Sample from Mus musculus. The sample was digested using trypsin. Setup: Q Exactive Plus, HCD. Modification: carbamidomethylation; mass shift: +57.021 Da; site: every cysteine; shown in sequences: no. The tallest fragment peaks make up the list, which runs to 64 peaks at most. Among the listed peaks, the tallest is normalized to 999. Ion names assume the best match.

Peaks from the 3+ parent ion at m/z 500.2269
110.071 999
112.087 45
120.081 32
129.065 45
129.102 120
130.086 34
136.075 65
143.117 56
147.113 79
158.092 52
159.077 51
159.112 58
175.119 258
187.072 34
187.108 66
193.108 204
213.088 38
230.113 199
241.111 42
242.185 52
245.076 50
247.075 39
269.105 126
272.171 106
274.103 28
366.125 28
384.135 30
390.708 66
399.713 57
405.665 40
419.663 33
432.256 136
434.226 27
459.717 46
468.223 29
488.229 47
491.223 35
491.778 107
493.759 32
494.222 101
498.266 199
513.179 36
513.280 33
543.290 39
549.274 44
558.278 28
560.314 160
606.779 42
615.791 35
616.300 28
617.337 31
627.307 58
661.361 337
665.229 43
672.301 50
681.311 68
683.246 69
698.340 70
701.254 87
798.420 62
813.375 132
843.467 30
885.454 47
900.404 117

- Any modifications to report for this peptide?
  Yes, the peptide has deamidation on N3.

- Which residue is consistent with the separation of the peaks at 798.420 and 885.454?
  The separation is 87.034, consistent with serine (S) at residue mass 87.032.

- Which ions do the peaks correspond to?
  110.071 H immonium | 661.361 y6 | 175.119 y1 | 230.113 int(TQ) | 560.314 y5 | 432.256 y4 | 269.105 b2 | 494.222 parent-H2O 3+ | 701.254 b6 | 683.246 b6-H2O | 681.311 y12 2+ | 390.708 y7-H2O 2+ | 798.420 y7 | 399.713 y7 2+ | 158.092 y1-NH3 | 672.301 y12-H2O 2+ | 245.076 int(N[+0.9840]E) | 885.454 y8 | 112.087 R-NH3 immonium | 549.274 y10-H2O 2+ | 606.779 y11-H2O 2+ | 241.111 a2 | 247.075 int(MN[+0.9840]) | 543.290 y5-NH3 | 513.179 b4 | 615.791 y11 2+ | 419.663 b7 2+ | 493.759 y9 2+ | 384.135 b3 | 558.278 y10 2+ | 366.125 b3-H2O | 434.226 y8-H2O 2+

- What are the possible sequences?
  HMN[+0.9840]ETSHTQGSLR - confident, 99%

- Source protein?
  BDNF/NT-3 growth factors receptor (Ntrk2, P15209), residues 239 to 251.

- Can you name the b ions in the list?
  b2, b3, b4, b6 and b7.

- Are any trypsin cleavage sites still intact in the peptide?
  No site was missed.